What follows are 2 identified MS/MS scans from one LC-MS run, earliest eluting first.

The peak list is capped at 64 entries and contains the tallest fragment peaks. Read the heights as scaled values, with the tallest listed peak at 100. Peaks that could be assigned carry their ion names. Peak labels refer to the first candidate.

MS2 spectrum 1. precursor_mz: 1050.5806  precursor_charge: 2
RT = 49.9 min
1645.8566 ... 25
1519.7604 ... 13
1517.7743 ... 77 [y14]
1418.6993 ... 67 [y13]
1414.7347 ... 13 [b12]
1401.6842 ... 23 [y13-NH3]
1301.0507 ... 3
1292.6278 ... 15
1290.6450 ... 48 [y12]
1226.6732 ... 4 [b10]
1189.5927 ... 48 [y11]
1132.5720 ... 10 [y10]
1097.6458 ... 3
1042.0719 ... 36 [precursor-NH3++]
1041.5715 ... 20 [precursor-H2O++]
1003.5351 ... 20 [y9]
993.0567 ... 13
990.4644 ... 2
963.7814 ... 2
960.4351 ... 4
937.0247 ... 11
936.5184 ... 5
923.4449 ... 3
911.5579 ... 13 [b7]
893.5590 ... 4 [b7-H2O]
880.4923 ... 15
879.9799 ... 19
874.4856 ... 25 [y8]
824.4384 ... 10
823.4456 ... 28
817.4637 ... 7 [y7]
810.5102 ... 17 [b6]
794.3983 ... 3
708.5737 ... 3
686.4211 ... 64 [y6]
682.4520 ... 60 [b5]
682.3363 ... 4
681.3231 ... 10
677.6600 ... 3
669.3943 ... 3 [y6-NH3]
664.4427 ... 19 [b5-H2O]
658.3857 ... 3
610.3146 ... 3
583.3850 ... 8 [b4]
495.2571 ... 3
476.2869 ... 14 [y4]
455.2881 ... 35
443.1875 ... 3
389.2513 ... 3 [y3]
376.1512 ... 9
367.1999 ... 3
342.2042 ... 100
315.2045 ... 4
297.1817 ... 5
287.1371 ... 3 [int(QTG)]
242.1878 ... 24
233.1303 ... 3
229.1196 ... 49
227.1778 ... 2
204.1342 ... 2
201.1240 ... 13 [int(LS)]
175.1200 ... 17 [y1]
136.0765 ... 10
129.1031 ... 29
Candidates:
* [Carbamyl]-KRVRVQTGEEGMPLSTIR, probability 99%
Mass error: +9.4 ppm
Bond coverage: 12 of 17
Source protein: Cyclin-dependent kinase 6 (CDK6, Q00534)
Observed mass: 2099.147 Da
Order taken from the database: K1-R4, P13-L14, T16-I17

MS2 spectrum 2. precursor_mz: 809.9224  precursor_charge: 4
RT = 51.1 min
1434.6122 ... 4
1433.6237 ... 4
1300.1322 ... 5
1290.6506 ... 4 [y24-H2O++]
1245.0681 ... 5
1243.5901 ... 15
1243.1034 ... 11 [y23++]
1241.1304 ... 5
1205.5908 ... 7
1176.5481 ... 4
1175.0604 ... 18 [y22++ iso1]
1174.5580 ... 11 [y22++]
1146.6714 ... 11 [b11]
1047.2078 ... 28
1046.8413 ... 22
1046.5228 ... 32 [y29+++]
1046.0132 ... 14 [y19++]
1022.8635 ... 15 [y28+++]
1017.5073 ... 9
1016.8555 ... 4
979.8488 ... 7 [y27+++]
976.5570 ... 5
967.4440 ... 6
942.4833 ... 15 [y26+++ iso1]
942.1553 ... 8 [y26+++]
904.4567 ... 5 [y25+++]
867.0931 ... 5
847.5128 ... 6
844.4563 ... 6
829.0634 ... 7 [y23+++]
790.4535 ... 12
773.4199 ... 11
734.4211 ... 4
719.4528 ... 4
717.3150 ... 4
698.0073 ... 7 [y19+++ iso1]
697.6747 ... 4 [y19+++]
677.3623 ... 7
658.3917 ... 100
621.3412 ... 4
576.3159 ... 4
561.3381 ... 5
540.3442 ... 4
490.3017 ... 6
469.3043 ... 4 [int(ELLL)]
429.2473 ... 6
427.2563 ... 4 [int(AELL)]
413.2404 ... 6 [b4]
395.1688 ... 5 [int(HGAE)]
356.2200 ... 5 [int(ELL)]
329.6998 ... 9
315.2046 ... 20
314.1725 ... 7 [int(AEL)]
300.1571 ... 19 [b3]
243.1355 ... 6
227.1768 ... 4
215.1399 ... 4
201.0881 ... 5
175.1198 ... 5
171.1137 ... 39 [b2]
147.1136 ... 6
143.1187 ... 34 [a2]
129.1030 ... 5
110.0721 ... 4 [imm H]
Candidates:
* VAELLLLHGAEPNC[Carbamidomethyl]ADPATLTRPVHDAARE, probability 90%
Mass error: +6.1 ppm
Bond coverage: 8 of 29
Observed mass: 3235.660 Da
Order taken from the database: G9-E11, P12-E30

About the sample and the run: Species of origin: Homo sapiens. Fragmentation was carried out by HCD.